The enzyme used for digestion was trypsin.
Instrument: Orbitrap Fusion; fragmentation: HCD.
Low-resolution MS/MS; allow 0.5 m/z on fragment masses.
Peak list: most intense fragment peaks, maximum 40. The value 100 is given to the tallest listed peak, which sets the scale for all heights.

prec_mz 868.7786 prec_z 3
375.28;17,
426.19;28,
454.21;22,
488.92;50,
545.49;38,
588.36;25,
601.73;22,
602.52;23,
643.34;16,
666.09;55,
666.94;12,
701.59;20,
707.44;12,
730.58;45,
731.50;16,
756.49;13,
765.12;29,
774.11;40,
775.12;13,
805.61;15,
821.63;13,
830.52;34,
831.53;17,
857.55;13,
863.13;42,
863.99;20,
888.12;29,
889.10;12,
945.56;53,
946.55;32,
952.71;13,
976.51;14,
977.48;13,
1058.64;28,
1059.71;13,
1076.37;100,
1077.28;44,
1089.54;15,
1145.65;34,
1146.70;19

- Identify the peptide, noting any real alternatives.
  MANHPRPGDIIQESLDELNVSLR - 0.99

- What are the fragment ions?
  - y3, 375.28
- a4, 426.19
- b4, 454.21
- b9²⁺, 488.92
- b10²⁺, 545.49
- y5, 588.36
- b11²⁺, 601.73
- b12²⁺, 666.09
- y6, 701.59
- b6, 707.44
- b13²⁺, 730.58
- b14-H2O²⁺, 765.12
- b14²⁺, 774.11
- b15-H2O²⁺, 821.63
- y7, 830.52
- y7+i, 831.53
- p-H2O³⁺, 863.13
- b16²⁺, 888.12
- y8, 945.56
- y8+i, 946.55
- b17²⁺, 952.71
- b9, 976.51
- y9, 1058.64
- y9+i, 1059.71
- y19²⁺, 1076.37
- b10, 1089.54
- y10, 1145.65
- y10+i, 1146.70